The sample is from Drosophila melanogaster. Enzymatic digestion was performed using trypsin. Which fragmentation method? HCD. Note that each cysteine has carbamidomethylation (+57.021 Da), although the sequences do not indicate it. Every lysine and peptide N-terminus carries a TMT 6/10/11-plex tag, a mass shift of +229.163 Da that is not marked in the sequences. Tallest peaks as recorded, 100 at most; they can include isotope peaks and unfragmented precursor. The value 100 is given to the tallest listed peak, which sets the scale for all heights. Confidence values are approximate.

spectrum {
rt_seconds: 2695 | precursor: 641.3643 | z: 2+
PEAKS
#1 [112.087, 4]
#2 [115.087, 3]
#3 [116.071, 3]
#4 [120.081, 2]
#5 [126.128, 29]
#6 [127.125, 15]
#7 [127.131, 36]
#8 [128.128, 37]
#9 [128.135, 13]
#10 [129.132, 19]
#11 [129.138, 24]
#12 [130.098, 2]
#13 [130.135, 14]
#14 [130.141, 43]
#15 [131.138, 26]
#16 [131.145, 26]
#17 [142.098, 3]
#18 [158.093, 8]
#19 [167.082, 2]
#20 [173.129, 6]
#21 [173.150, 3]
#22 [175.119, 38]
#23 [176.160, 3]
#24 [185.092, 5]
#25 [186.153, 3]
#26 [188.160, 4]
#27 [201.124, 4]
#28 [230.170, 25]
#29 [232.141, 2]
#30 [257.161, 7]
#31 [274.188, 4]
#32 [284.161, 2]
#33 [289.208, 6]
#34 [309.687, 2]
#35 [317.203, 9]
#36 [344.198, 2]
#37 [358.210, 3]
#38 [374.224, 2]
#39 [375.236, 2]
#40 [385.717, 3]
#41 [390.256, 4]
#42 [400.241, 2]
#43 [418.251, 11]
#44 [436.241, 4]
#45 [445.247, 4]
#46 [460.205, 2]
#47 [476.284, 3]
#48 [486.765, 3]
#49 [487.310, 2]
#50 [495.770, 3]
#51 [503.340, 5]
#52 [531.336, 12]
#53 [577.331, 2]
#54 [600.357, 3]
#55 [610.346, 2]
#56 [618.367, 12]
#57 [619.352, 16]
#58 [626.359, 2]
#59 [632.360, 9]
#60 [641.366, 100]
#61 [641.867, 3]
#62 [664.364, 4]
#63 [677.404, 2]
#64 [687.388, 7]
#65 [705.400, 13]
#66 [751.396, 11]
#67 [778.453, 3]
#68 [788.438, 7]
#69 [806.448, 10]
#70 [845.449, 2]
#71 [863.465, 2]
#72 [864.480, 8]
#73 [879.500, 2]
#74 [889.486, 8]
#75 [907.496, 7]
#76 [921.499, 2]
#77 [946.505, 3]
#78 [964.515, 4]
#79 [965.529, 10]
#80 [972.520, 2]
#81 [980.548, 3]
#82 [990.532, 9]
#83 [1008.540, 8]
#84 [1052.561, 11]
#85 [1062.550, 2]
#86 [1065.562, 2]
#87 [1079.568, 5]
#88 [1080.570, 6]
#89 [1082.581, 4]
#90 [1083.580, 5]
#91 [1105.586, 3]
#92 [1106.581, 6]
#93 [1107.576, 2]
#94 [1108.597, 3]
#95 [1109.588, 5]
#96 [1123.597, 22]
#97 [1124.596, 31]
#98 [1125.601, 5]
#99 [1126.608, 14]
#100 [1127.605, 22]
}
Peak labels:
* 175.119 = y1
* 274.188 = y2
* 375.236 = y3
* 476.284 = y4
* 577.331 = y5
* 664.364 = y6
* 751.396 = y7
* 864.480 = y8
* 965.529 = y9
* 317.203 = b1
* 418.251 = b2
* 531.336 = b3
* 618.367 = b4
* 705.400 = b5
* 806.448 = b6
* 907.496 = b7
* 1008.540 = b8
* 158.093 = y1-NH3
* 257.161 = y2-NH3
* 358.210 = y3-NH3
* 400.241 = b2-H2O
* 600.357 = b4-H2O
* 687.388 = b5-H2O
* 788.438 = b6-H2O
* 889.486 = b7-H2O
* 990.532 = b8-H2O
* 289.208 = a1
* 390.256 = a2
* 503.340 = a3
* 677.404 = a5
* 778.453 = a6
* 879.500 = a7
* 980.548 = a8
* 632.360 = p-H2O++
* 641.366 = p++
* 173.129 = IS-CO internal
* 201.124 = IS internal
* 112.087 = imm(R-NH3)
* 230.170 = whole tag
* 126.128 = reporter ion
* 127.125 = reporter ion
* 127.131 = reporter ion
* 128.128 = reporter ion
* 128.135 = reporter ion
* 129.132 = reporter ion
* 129.138 = reporter ion
* 130.135 = reporter ion
* 130.141 = reporter ion
* 131.138 = reporter ion
* 131.145 = reporter ion
* 641.867 = p++ isotope
Peptide call: STISSTTTVR (prob. 99%)
PTMs: only the fixed ones
Formula: C50[13C]4H97N14[15N]O20
Calculated monoisotopic mass: 1280.7139 Da
Precursor mass error: +0.1 ppm
Intensity explained: 73%
Protein match: 205 kDa microtubule-associated protein (Map205, P23226)
Measured neutral mass: 1280.714 Da
Order not shown by the fragments: none